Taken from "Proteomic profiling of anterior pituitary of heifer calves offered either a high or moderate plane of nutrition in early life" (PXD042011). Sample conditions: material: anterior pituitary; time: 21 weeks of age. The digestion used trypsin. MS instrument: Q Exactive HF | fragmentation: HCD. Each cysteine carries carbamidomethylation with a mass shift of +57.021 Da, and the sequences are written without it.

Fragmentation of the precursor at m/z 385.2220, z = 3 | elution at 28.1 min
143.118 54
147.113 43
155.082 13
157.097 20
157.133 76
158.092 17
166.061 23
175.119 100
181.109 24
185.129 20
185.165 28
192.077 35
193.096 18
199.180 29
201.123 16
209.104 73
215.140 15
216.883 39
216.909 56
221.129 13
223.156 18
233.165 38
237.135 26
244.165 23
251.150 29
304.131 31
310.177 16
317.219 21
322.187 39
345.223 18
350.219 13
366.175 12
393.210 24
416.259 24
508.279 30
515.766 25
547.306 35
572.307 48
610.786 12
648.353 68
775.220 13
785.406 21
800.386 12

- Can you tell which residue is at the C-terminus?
  The residue is arginine (R).

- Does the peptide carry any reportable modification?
  The answer is no.

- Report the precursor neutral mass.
  It is 1152.644 Da, since (m/z − 1.00728) × 3 gives that value.

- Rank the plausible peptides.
    GVIVHTMAAVR - 0.99

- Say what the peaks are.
  175.119 -> y1 | 648.353 -> y6 | 547.306 -> y5 | 304.131 -> int(TMA) | 393.210 -> y7++ | 416.259 -> y4 | 785.406 -> y7 | 157.097 -> b2 | 345.223 -> y3 | 158.092 -> y1-NH3 | 350.219 -> int(IVH)

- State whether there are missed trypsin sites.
  The peptide contains none.